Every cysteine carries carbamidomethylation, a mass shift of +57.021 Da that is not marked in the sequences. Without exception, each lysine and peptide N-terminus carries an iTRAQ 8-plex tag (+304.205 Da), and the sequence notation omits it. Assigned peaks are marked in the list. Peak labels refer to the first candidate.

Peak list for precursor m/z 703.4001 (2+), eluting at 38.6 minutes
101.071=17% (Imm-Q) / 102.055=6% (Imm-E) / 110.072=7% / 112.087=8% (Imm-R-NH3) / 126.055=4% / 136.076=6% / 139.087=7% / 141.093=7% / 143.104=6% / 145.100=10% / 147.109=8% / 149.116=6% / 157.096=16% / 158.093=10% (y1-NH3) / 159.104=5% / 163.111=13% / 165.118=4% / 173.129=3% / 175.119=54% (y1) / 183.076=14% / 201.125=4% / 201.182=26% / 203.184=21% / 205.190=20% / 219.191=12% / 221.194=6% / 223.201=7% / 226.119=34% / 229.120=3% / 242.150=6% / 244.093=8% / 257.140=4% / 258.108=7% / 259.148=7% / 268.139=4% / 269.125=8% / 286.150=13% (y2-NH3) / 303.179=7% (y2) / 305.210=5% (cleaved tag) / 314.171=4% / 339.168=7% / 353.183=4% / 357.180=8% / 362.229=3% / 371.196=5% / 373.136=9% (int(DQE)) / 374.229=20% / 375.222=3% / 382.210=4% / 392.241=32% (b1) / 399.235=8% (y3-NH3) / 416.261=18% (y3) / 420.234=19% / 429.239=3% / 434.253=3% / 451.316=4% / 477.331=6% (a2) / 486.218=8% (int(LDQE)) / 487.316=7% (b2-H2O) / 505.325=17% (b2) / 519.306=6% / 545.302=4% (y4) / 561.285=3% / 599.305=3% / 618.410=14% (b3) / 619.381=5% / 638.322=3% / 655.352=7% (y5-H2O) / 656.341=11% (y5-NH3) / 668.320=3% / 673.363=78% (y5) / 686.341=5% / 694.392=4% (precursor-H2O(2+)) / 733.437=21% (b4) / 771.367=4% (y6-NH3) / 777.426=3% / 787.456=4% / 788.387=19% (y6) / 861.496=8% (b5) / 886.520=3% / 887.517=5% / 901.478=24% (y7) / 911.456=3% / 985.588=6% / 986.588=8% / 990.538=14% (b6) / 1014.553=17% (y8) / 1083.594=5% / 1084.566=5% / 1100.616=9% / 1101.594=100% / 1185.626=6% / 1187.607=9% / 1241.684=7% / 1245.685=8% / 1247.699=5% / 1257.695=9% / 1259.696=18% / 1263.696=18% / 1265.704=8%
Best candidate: SILDQELQR
ID confidence: secure
PTMs: only the fixed ones
Formula: C53[13C]7H104N17[15N]O20
Theoretical neutral mass: 1404.7879 Da
Explained intensity: 41%
Organism: Capra hircus
Order not shown by the fragments: none

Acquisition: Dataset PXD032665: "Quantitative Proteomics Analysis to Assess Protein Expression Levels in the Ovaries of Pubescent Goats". This sample is of Capra hircus origin. Experimental condition: strain: Anhui white goat; material: ovary; itraq mix: prepubertal and pubertal ovaries. Cleavage enzyme: trypsin. Note that the instrument was Q Exactive HF.